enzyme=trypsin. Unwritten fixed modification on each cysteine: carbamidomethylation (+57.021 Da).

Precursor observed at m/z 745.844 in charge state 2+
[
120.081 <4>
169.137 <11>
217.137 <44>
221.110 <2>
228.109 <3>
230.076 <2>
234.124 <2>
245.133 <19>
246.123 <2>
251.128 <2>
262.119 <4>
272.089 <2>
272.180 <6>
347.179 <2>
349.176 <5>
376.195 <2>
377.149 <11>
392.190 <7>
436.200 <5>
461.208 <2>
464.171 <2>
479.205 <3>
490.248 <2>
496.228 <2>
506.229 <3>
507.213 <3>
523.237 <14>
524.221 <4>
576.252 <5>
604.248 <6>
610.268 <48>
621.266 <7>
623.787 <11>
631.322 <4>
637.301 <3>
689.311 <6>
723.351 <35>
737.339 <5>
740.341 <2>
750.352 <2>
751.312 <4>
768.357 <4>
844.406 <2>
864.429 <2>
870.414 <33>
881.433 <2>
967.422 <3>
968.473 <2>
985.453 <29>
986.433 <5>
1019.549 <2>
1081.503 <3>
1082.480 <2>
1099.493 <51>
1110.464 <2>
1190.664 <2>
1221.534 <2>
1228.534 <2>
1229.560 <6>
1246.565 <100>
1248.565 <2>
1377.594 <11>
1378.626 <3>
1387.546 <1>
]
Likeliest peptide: LMFNDFLSSSSDK
Assignment confidence: 0.99
Close rivals: none found
Mods: none | Formula: C65H99N15O23S | Monoisotopic mass: 1489.6759 Da | Matched intensity: 82% | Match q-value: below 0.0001 | Measured neutral mass: 1489.673 Da
Assigned peaks: Imm-F (120.08), a2 (217.14), int. ND (230.08), int. FN-28 (234.12), b2 (245.13), int. FN (262.12), y3 (349.18), int. FND (377.15), y4 (436.20), y5 (523.24), b5-17 (604.25), y6 (610.27), b5 (621.27), y11(2+) (623.79), y12(2+) (689.31), y7 (723.35), precursor-17(2+) (737.34), b6-17 (751.31), y8 (870.41), b7 (881.43), y9-18 (967.42), b8 (968.47), y9 (985.45), y10-17 (1082.48), y10 (1099.49), y11-18 (1228.53), b11 (1229.56), y11 (1246.57), y12 (1377.59)